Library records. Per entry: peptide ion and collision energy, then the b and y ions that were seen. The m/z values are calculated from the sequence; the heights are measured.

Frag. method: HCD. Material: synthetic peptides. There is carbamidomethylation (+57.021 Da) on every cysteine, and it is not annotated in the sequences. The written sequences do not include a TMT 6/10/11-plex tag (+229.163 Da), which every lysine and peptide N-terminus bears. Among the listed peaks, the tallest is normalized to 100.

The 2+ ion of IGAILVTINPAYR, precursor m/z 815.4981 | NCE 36
<pre>
(1455.877 1) "b12"
(1287.742 26) "y12"
(1230.720 6) "y11"
(1159.683 13) "y10"
(1124.724 12) "b9"
(1046.599 28) "y9"
(1010.681 5) "b8"
(933.515 24) "y8"
(897.597 26) "b7"
(834.447 29) "y7"
(796.549 43) "b6"
(733.399 9) "y6"
(697.481 65) "b5"
(620.315 14) "y5"
(584.397 81) "b4"
(506.272 37) "y4"
(471.313 100) "b3"
(409.219 2) "y3"
(400.276 52) "b2"
(343.254 97) "b1"
(338.182 10) "y2"
(175.119 69) "y1"
</pre>

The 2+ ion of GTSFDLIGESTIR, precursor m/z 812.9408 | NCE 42
<pre>
(1450.763 3) "b12"
(1338.690 2) "y12"
(1237.642 3) "y11"
(1236.631 1) "b10"
(1150.610 3) "y10"
(1149.599 3) "b9"
(1020.556 6) "b8"
(1003.542 4) "y9"
(963.535 8) "b7"
(888.515 32) "y8"
(850.451 36) "b6"
(775.431 5) "y7"
(737.367 100) "b5"
(662.347 9) "y6"
(622.340 8) "b4"
(605.325 3) "y5"
(476.283 26) "y4"
(475.271 14) "b3"
(389.251 6) "y3"
(388.239 11) "b2"
(288.203 10) "y2"
(287.192 15) "b1"
(175.119 48) "y1"
</pre>

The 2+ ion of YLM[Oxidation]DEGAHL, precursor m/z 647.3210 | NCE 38
<pre>
(1025.481 19) "b7"
(954.444 16) "b6"
(897.423 4) "b5"
(768.380 11) "b4"
(653.353 7) "b3"
(641.289 2) "y6"
(581.774 3) "b8 2+"
(526.262 9) "y5"
(506.318 24) "b2"
(397.219 10) "y4"
(393.234 27) "b1"
(340.198 7) "y3"
(269.161 100) "y2"
</pre>

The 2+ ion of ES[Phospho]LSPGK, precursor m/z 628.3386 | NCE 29
<pre>
(897.464 4) "y6"
(823.380 4) "b5"
(730.466 42) "y5"
(726.327 17) "b4"
(639.295 9) "b3"
(617.382 57) "y4"
(530.350 100) "y3"
(526.211 23) "b2"
(433.297 9) "y2"
(376.276 12) "y1"
(359.213 31) "b1"
</pre>